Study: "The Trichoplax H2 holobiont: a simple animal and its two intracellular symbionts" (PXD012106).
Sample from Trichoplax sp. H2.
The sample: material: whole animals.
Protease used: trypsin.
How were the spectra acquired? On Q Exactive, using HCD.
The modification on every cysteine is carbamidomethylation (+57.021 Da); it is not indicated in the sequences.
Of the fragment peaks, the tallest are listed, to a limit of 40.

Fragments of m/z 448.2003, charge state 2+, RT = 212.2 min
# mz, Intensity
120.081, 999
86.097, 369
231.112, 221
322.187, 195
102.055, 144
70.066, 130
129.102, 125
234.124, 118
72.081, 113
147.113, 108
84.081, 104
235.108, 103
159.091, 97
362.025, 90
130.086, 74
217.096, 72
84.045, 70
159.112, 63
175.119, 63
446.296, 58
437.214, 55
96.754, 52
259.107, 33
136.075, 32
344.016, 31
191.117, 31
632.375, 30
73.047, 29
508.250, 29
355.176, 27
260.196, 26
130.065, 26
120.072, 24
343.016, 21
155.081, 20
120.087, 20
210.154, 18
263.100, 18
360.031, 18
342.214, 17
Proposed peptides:
- [-17.0265]-QFEADFR | 98%
Modifications: cyclisation to pyroglutamate on the N-terminus | Molecular formula: C41H54N10O13 | Monoisotopic mass: 894.3872 Da | Precursor error: -1.3 ppm | Matched intensity: 50% | Backbone bonds with an ion: 5 of 6 | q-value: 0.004 | Measured neutral mass: 894.386 Da
Assigned peaks:
ion	m/z
a(1)	84.045
E immonium	102.055
F immonium	120.081
y(1)	175.119
a(2)	231.112
internal-DF-CO	235.108
b(2)	259.107
internal-DF	263.100
y(2)	322.187
y(3)	437.214
y(4)	508.250